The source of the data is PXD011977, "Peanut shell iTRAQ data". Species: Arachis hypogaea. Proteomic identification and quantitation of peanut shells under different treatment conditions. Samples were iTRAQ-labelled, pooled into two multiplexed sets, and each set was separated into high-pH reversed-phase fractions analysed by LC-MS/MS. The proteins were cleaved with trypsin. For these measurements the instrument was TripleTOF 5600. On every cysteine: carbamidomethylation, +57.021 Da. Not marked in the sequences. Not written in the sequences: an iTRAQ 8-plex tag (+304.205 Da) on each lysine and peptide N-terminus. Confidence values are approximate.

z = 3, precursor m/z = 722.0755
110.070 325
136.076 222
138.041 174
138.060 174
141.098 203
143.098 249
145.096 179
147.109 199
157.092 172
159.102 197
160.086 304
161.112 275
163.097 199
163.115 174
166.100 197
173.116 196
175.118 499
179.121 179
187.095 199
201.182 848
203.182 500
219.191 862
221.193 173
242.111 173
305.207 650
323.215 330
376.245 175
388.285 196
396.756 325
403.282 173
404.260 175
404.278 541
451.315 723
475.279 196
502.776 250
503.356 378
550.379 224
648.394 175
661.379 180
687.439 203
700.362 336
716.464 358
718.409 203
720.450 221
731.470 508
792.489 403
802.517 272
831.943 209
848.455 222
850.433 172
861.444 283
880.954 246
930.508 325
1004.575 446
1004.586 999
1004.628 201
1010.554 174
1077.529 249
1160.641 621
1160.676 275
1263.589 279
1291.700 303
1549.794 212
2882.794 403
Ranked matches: {"VVIDAATADPDGQKR": "firm"}
Monoisotopic mass: 2163.2109 Da
Error: -2.9 ppm
Explained intensity: 20%
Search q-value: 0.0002
Source protein: ATP citrate synthase (Ahy_A05g025243, A0A445D8E6)
Precursor neutral mass: 2163.205 Da
Order not fixed by the main ion series: I3-D4, T7-D9, P10-D11, G12-K14
Ions assigned: 175.118 is y1, 396.756 is y4++, 404.278 is b1, 503.356 is b2, 731.470 is b4, 792.489 is y4, 1004.575 is y6, 1160.641 is b9, 1291.700 is y9